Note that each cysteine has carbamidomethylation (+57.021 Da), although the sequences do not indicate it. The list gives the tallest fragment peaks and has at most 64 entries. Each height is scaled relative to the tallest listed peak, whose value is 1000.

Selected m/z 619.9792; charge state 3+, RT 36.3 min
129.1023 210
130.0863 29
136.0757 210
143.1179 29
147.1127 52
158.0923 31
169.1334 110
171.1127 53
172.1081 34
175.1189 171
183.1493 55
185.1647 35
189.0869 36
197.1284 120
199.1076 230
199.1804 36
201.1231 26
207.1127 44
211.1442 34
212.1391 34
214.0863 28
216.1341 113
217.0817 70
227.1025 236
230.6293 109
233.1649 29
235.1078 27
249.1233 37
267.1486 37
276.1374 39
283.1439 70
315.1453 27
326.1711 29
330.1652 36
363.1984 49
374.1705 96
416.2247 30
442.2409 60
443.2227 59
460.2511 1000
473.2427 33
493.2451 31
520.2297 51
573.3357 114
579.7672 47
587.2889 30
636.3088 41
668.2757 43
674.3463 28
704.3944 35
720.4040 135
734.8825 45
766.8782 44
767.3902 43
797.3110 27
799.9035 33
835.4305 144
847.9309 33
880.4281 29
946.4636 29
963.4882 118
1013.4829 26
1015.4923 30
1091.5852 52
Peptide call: VPEFFM[Oxidation]KQDFIPTSR
Conf.: 99%
Modifications: oxidation on M6
Calculated mass: 1856.9131 Da
Precursor error: +1.4 ppm
Cleavages seen: 11 of 14
Species: Aliivibrio salmonicida
Measured neutral mass: 1856.916 Da
Peak assignments: 175.1189 (y1); 363.1984 (y3); 460.2511 (y4); 230.6293 (y4^2+); 573.3357 (y5); 720.4040 (y6); 835.4305 (y7); 963.4882 (y8); 1091.5852 (y9); 766.8782 (y12^2+); 197.1284 (b2); 326.1711 (b3); 473.2427 (b4); 158.0923 (y1-17); 442.2409 (y4-18); 443.2227 (y4-17); 946.4636 (y8-17); 734.8825 (y12-64^2+); 169.1334 (a2); 171.1127 (internal PT-28); 183.1493 (internal IP-28); 189.0869 (internal TS); 199.1076 (internal PT); 211.1442 (internal IP); 227.1025 (internal PE); 276.1374 (internal M[Oxidation]K); 374.1705 (internal PEF); 668.2757 (internal PEFFM[Oxidation])

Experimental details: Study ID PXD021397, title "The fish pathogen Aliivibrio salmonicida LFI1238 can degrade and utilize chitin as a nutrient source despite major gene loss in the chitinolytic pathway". The analysed material came from Aliivibrio salmonicida LFI1238. Conditions of this sample: strain: LFI1238; medium: minimal medium with 1% beta-chitin as sole carbon source; time: mid-exponential phase. The protease here was trypsin. How were the spectra acquired? On Q Exactive, using HCD.